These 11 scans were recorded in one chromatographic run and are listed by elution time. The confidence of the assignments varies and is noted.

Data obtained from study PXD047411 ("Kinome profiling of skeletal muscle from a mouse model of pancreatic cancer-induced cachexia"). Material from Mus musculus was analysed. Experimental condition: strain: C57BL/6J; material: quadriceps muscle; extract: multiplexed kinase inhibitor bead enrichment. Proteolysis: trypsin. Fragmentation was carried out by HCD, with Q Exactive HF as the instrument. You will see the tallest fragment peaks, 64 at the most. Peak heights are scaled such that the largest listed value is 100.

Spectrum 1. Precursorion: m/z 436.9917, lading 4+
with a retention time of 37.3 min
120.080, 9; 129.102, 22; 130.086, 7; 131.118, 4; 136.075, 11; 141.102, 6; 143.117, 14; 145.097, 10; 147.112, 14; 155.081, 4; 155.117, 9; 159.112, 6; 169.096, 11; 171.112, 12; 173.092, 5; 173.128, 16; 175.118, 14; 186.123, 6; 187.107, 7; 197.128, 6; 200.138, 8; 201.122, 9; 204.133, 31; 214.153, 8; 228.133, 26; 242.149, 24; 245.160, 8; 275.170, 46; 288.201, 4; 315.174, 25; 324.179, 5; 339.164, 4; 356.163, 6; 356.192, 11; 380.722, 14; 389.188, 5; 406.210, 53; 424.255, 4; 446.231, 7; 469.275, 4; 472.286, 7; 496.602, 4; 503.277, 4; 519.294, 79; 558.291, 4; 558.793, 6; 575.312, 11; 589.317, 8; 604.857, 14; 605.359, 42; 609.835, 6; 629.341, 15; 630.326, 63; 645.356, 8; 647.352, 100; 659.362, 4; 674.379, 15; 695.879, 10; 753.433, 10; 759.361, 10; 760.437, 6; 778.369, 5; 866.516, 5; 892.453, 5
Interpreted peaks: 175.118: y1; 288.201: y2; 753.433: y6; 866.516: y7; 609.835: y11 2+; 645.356: y12 2+; 695.879: y13 2+; 496.602: y14 3+; 187.107: b2; 169.096: b2-H2O; 159.112: a2
Candidate peptides: {"VSAPTAGGTHITQVHIR": "90%"}
Precursor error: -0.2 ppm; Cleavages seen: 9 of 16; Species: Mus musculus

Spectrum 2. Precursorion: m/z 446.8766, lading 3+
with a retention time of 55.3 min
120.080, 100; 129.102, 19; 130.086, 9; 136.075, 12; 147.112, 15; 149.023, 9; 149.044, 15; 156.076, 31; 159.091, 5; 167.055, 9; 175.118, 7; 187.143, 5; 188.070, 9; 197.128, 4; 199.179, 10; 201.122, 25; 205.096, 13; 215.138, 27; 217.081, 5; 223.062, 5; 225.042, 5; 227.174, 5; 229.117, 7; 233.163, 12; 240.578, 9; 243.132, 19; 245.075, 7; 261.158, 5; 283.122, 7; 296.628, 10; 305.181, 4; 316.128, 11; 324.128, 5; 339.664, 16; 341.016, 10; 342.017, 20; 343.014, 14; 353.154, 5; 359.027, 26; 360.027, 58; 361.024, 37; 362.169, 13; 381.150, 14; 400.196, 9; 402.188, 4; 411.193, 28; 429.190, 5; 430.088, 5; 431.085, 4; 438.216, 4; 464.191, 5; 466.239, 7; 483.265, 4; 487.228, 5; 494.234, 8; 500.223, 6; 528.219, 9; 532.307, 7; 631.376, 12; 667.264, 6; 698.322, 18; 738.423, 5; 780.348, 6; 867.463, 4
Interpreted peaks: 156.076: y1; 400.196: y3; 487.228: y4; 698.322: y6; 205.096: b2; 528.219: b5; 500.223: a5; 324.128: internal-GEH; 381.150: internal-GGEH; 120.080: imm. F
Candidate peptides: {"FGGEHIPNSPFH": "85%", "other": "15%"}
Precursor error: -5.5 ppm; Cleavages seen: 6 of 11; Species: Mus musculus

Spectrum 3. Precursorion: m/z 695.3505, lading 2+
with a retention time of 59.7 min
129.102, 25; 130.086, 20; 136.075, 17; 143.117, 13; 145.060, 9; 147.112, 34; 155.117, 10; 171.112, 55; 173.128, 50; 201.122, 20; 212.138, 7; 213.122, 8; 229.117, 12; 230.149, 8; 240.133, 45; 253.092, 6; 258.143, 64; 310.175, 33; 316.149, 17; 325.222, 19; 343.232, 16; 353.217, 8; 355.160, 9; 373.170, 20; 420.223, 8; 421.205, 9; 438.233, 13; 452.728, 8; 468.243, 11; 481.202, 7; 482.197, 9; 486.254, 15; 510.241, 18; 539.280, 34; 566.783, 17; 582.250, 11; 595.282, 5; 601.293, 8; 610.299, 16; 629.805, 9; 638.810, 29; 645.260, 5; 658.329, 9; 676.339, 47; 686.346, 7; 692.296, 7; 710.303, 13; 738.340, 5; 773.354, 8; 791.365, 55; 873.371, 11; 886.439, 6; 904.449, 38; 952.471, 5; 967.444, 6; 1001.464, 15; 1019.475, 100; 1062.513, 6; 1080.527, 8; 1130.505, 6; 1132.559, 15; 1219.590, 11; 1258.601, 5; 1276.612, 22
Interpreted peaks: 147.112: y1; 310.175: y2; 438.233: y3; 539.280: y4; 676.339: y5; 791.365: y6; 904.449: y7; 452.728: y7 2+; 1019.475: y8; 510.241: y8 2+; 1132.559: y9; 566.783: y9 2+; 1219.590: y10; 610.299: y10 2+; 1276.612: y11; 638.810: y11 2+; 171.112: b2; 258.143: b3; 486.254: b5; 952.471: b9; 1080.527: b10; 129.102: y1-H2O; 130.086: y1-NH3; 420.223: y3-H2O; 421.205: y3-NH3; 658.329: y5-H2O; 773.354: y6-H2O; 886.439: y7-H2O; 1001.464: y8-H2O; 601.293: y10-H2O 2+; 1258.601: y11-H2O; 629.805: y11-H2O 2+; 240.133: b3-H2O; 353.217: b4-H2O; 468.243: b5-H2O; 1062.513: b10-H2O; 143.117: a2; 230.149: a3; 686.346: p-H2O 2+; 145.060: internal-GS; 173.128: internal-SI-CO; 201.122: internal-SI; 229.117: internal-ID; 253.092: internal-DH; 316.149: internal-SID; 373.170: internal-GSID; 481.202: internal-DIDH; 482.197: internal-DHTQ; 136.075: imm. Y
Candidate peptides: {"LGSIDIDHTQYK": "99%"}
Precursor error: -5.1 ppm; Cleavages seen: 11 of 11

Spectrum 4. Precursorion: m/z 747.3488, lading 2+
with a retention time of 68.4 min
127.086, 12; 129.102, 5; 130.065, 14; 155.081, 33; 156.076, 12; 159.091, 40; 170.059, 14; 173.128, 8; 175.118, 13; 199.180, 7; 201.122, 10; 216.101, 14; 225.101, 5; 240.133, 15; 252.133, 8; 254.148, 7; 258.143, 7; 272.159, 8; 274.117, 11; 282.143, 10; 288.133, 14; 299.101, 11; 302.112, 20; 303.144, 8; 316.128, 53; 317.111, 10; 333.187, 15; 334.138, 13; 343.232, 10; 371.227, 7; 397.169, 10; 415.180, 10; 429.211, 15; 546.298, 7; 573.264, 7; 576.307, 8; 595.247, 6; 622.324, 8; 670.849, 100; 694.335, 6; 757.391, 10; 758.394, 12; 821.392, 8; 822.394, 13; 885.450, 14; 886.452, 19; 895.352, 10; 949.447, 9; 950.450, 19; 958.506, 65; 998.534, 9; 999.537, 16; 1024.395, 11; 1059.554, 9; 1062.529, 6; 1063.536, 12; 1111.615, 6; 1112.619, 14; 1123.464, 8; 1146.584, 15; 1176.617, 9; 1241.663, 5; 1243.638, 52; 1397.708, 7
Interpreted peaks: 156.076: y1; 303.144: y2; 595.247: y4; 895.352: y7; 1024.395: y8; 1123.464: y9; 201.122: b2; 258.143: b3; 371.227: b4; 240.133: b3-H2O; 173.128: a2; 343.232: a4
Candidate peptides: {"VTGLVEGNEYEFH": "90%"}
Precursor error: -0.3 ppm; Cleavages seen: 8 of 12; Species: Mus musculus

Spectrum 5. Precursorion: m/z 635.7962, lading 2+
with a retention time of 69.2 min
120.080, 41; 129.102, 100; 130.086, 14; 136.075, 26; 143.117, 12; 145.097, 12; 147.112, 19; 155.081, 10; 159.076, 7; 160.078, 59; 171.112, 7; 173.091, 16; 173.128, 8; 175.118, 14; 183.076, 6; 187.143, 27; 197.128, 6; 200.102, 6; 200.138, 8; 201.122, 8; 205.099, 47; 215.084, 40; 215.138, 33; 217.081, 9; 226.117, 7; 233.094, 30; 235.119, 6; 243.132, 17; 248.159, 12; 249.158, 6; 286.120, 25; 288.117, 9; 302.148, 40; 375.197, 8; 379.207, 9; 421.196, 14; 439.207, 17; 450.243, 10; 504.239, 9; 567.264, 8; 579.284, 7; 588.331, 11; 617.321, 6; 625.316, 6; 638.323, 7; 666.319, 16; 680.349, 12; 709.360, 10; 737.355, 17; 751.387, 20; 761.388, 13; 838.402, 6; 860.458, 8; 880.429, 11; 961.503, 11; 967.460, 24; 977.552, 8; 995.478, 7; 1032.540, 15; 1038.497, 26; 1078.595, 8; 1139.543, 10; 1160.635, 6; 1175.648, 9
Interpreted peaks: 205.099: y1; 302.148: y2; 439.207: y3; 567.264: y4; 680.349: y5; 751.387: y6; 880.429: y7; 967.460: y8; 1038.497: y9; 1139.543: y10; 233.094: b2; 421.196: y3-H2O; 215.084: b2-H2O; 286.120: b3-H2O; 288.117: internal-ASE; 379.207: internal-LQH; 450.243: internal-ALQH
Candidate peptides: {"MTASEALQHPW": "99%"}
Precursor error: -2.6 ppm; Cleavages seen: 10 of 10; Species: Mus musculus

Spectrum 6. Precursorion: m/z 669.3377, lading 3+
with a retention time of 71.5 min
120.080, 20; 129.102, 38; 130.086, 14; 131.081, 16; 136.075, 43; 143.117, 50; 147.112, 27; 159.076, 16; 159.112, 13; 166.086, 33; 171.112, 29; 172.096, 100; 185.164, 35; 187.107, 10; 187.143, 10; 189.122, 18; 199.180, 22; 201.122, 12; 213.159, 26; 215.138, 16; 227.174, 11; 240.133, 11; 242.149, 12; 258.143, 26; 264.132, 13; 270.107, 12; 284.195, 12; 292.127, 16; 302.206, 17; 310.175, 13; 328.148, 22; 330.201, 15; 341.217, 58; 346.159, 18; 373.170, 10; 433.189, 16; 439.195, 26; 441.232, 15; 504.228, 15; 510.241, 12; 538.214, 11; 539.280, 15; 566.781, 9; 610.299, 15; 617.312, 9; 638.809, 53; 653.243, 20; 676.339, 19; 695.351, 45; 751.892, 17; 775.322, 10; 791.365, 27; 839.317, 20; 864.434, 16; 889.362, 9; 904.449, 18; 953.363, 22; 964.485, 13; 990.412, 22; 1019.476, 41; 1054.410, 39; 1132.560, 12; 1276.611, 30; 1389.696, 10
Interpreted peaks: 147.112: y1; 310.175: y2; 539.280: y4; 676.339: y5; 791.365: y6; 904.449: y7; 1019.476: y8; 510.241: y8 2+; 1132.560: y9; 566.781: y9 2+; 610.299: y10 2+; 129.102: y1-H2O; 130.086: y1-NH3; 136.075: imm. Y
Candidate peptides: {"AC[Carbamidomethyl]EKLLASIDIDHTQYK with an M+1 precursor": "99%"}
Cleavages seen: 9 of 16; Species: Mus musculus

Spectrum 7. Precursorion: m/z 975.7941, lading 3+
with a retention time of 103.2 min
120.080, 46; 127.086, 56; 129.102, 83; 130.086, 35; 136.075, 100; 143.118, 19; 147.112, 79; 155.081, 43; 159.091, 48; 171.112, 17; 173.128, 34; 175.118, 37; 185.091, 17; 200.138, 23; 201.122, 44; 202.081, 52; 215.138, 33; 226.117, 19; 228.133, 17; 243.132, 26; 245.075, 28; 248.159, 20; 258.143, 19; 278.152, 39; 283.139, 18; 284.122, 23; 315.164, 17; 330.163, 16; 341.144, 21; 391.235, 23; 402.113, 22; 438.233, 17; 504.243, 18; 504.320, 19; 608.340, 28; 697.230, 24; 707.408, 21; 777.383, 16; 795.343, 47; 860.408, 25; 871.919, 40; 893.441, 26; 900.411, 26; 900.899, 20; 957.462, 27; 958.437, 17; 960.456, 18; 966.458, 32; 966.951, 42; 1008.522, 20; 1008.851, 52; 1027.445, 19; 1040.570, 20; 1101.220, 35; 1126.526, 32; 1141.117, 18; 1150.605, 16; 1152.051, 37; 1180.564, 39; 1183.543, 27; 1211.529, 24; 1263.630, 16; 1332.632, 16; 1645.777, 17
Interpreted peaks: 147.112: y1; 278.152: y2; 391.235: y3; 504.320: y4; 1263.630: y10; 1645.777: y14; 871.919: y15 2+; 1152.051: y21 2+; 1180.564: y22 2+; 155.081: b2; 284.122: b3; 341.144: b4; 1126.526: b12; 1183.543: b13; 1211.529: b24 2+; 129.102: y1-H2O; 130.086: y1-NH3; 127.086: a2; 283.139: internal-GPQ
Candidate peptides: {"GPEGPQGPP[Oxidation]GHVGPP[Oxidation]GPDEC[Carbamidomethyl]EILDIIMK": "65%", "other": "35%"}

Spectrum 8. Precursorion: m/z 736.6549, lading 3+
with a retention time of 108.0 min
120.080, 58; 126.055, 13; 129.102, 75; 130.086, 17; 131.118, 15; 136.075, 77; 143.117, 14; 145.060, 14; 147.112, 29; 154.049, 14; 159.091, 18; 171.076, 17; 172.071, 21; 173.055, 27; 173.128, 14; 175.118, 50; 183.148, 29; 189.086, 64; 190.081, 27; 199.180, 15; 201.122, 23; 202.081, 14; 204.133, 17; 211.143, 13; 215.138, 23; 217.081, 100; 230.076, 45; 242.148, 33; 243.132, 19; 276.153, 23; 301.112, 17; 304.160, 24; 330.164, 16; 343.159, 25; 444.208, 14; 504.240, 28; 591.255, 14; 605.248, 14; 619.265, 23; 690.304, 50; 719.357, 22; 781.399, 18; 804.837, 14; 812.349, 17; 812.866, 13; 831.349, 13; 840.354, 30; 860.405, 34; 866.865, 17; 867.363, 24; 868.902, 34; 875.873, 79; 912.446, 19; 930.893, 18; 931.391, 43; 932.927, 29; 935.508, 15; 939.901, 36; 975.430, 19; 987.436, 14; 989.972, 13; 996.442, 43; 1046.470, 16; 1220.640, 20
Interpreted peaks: 147.112: y1; 204.133: y2; 804.837: y14 2+; 840.354: y15 2+; 875.873: y16 2+; 939.901: y17 2+; 996.442: y18 2+; 217.081: b2; 330.164: b3; 129.102: y1-H2O; 130.086: y1-NH3; 444.208: y4-H2O; 831.349: y15-H2O 2+; 866.865: y16-H2O 2+; 867.363: y16-NH3 2+; 930.893: y17-H2O 2+; 931.391: y17-NH3 2+; 987.436: y18-H2O 2+; 189.086: a2
Candidate peptides: {"SELQAALEEAEASLEHEEGK with a calcium ion in place of two protons (+37.947 Da) (unlocalised)": "40%", "other": "60%"}

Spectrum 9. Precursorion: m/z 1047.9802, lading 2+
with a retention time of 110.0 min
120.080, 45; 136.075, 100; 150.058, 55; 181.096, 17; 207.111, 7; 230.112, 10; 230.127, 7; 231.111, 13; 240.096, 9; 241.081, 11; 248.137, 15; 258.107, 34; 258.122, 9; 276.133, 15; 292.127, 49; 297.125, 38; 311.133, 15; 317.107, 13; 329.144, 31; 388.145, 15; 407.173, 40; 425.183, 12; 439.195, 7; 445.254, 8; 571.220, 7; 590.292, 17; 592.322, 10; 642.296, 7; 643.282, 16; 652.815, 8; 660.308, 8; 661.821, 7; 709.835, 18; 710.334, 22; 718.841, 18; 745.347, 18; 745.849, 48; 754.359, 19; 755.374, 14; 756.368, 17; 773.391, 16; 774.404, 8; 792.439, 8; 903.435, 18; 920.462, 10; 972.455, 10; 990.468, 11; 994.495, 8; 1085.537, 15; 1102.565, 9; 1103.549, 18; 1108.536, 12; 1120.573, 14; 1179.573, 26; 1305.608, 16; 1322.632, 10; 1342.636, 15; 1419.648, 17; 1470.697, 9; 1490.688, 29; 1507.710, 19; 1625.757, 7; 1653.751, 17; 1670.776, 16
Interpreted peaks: 150.058: y1; 297.125: y2; 425.183: y3; 258.107: b2; 329.144: b3; 660.308: b6; 773.391: b7; 920.462: b8; 1120.573: b10; 1322.632: b12; 661.821: b12 2+; 718.841: b13 2+; 1507.710: b14; 754.359: b14 2+; 1670.776: b15; 407.173: y3-H2O; 571.220: y4-NH3; 240.096: b2-H2O; 241.081: b2-NH3; 311.133: b3-H2O; 642.296: b6-H2O; 643.282: b6-NH3; 755.374: b7-H2O; 756.368: b7-NH3; 903.435: b8-NH3; 990.468: b9-NH3; 1102.565: b10-H2O; 1103.549: b10-NH3; 1305.608: b12-NH3; 652.815: b12-H2O 2+; 1419.648: b13-NH3; 709.835: b13-H2O 2+; 710.334: b13-NH3 2+; 1490.688: b14-NH3; 745.347: b14-H2O 2+; 745.849: b14-NH3 2+; 1653.751: b15-NH3; 230.112: a2; 248.137: internal-QF-CO; 276.133: internal-QF; 292.127: internal-YQ; 317.107: internal-SDN; 388.145: internal-SDNA; 439.195: internal-YQF; 445.254: internal-PPHI; 592.322: internal-PPHIF; 120.080: imm. F; 136.075: imm. Y
Candidate peptides: {"QEAPPHIFSISDNAYQFM": "99%"}
Precursor error: -2.8 ppm; Cleavages seen: 12 of 17

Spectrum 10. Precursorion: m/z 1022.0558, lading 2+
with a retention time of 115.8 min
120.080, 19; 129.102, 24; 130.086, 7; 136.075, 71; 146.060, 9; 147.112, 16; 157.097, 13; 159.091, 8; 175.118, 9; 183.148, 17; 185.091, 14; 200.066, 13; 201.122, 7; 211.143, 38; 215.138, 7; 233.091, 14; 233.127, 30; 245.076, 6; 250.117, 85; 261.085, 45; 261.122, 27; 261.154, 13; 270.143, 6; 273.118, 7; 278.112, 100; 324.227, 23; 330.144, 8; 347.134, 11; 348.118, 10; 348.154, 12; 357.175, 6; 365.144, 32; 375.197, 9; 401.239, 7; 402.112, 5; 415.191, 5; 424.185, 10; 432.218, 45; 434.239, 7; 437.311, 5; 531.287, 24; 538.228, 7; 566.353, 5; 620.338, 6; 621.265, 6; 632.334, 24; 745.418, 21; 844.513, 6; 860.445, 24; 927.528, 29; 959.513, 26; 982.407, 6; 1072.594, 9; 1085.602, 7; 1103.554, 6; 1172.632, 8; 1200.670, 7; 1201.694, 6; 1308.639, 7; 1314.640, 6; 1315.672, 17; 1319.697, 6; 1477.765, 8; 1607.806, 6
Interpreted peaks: 147.112: y1; 434.239: y3; 620.338: y5; 927.528: y8; 1085.602: y10; 1172.632: y11; 1319.697: y12; 1477.765: y14; 860.445: y16 2+; 211.143: b2; 324.227: b3; 437.311: b4; 566.353: b5; 129.102: y1-H2O; 130.086: y1-NH3; 183.148: a2; 401.239: internal-ISVT; 120.080: imm. F; 159.091: imm. W
Candidate peptides: {"PLILEGTFSGTPPISVTWK": "99%"}
Precursor error: -5.8 ppm; Cleavages seen: 11 of 18; Species: Mus musculus

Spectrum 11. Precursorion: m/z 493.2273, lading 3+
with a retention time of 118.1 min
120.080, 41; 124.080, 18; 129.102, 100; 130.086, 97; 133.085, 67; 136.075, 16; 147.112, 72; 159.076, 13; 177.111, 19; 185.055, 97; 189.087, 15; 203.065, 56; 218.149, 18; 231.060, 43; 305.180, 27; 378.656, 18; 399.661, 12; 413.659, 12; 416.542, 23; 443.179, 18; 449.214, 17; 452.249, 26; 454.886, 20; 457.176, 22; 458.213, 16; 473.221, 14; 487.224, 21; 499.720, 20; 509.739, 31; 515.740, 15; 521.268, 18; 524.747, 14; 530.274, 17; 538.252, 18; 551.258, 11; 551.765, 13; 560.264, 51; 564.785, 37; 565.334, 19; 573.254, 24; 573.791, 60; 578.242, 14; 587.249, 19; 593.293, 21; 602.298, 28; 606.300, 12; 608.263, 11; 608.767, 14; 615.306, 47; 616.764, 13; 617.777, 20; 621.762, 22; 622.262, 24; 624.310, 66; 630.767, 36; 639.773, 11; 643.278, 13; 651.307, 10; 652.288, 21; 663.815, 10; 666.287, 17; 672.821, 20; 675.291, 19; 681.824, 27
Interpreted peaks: 147.112: y1; 218.149: y2; 305.180: y3; 452.249: y4; 565.334: y5; 530.274: y9 2+; 573.791: y10 2+; 624.310: y11 2+; 416.542: y11 3+; 681.824: y12 2+; 454.886: y12 3+; 231.060: b2; 129.102: y1-H2O; 130.086: y1-NH3; 521.268: y9-H2O 2+; 564.785: y10-H2O 2+; 615.306: y11-H2O 2+; 672.821: y12-H2O 2+; 203.065: a2; 487.224: p-H2O 3+; 159.076: internal-SA; 189.087: internal-TS; 120.080: imm. F
Candidate peptides: {"DDTSTILELFSAK, carrying a calcium ion in place of two protons (+37.947 Da) at an undetermined site": "90%"}
Species: Mus musculus